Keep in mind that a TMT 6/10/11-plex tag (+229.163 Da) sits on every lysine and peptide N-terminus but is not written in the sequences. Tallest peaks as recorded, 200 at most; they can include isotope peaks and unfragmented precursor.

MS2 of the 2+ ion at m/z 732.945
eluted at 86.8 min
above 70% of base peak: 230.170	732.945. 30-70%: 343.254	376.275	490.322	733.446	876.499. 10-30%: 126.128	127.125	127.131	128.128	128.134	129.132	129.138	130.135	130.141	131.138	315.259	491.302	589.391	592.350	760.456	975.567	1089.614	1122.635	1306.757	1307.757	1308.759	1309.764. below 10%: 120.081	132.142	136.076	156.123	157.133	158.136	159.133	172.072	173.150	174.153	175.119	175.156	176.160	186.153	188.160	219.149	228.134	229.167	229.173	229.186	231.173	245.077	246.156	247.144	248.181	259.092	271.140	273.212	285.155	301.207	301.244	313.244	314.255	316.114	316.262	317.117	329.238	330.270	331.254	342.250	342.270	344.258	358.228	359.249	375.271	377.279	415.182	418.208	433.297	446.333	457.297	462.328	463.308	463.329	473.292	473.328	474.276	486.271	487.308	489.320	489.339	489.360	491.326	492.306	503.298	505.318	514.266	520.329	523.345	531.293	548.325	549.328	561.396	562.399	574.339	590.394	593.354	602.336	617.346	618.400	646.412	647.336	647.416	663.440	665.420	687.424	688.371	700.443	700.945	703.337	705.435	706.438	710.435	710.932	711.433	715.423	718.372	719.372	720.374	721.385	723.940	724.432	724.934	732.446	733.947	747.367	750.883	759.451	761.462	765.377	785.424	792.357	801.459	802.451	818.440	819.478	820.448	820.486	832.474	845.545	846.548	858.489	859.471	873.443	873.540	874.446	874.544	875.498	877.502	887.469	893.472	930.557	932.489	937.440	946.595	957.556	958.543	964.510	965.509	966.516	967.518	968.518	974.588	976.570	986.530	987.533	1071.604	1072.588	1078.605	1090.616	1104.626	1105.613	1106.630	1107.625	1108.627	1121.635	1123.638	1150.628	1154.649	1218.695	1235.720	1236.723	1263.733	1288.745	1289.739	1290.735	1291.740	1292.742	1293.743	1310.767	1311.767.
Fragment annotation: 732.95 is parent^2, 230.17 is intact tag, 376.28 is y1, 733.45 is parent^2 isotope, 343.25 is b1, 490.32 is b2, 876.50 is y6, 129.13 is tag reporter, 131.14 is tag reporter, 315.26 is a1, 130.14 is tag reporter, 128.13 is tag reporter, 1122.64 is y8, 129.14 is tag reporter, 130.14 is tag reporter, 127.13 is tag reporter, 128.13 is tag reporter, 127.13 is tag reporter, 589.39 is b3, 126.13 is tag reporter, 760.46 is b5, 592.35 is y3, 1089.61 is b8, 975.57 is y7, 491.30 is y2, 1123.64 is y8 isotope, 873.54 is b6, 705.44 is y4, 646.41 is b4, 877.50 is y6 isotope, 561.40 is a3, 819.48 is y5, 462.33 is a2, 491.33 is b2 isotope, 724.43 is parent-17^2, 1090.62 is b8 isotope, 377.28 is y1 isotope, 976.57 is y7 isotope, 231.17 is intact tag isotope, 974.59 is b7, 344.26 is b1 isotope, 590.39 is b3 isotope, 761.46 is b5 isotope, 845.55 is a6, 723.94 is parent-18^2, 724.93 is parent-17^2 isotope, 874.54 is b6 isotope, 316.26 is a1 isotope, 120.08 is imm F, 593.35 is y3 isotope, 802.45 is y5-17, 647.42 is b4 isotope, 219.15 is internal-FV-28, 1105.61 is y8-17, 706.44 is y4 isotope, 492.31 is y2 isotope, 820.49 is y5 isotope, 1072.59 is b8-17, 1104.63 is y8-18, 562.40 is a3 isotope, 858.49 is y6-18, 247.14 is internal-FV, 271.14 is internal-VGN, 359.25 is y1-17, 418.21 is internal-FVGN, 859.47 is y6-17, 574.34 is y3-18, 846.55 is a6 isotope, 474.28 is y2-17, 463.33 is a2 isotope, 473.29 is y2-18, 285.16 is internal-GNL, 687.42 is y4-18, 1071.60 is b8-18, 957.56 is b7-17, 132.14 is tag reporter isotope, 172.07 is internal-GN, 946.60 is a7, 958.54 is y7-17, 733.95 is parent^2 2nd isotope, 228.13 is internal-NL
Matches:
#1 IFVGNLTDK: 99%
Elemental formula: C62[13C]8H115N13[15N]2O18 | Calculated mass: 1463.8754 Da | Intensity explained: 82% | Bond coverage: 8 of 8 | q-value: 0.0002 | Organism: Drosophila melanogaster | Order taken from the database: none

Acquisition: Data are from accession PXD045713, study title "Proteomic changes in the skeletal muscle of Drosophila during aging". The specimen is from Drosophila melanogaster. The sample: run type: fraction series; strain: w1118; material: thorax (skeletal muscle), male; mixed conditions: age 1 week and 8 weeks; fraction: 13. enzyme=trypsin. Measured on Orbitrap Fusion (HCD).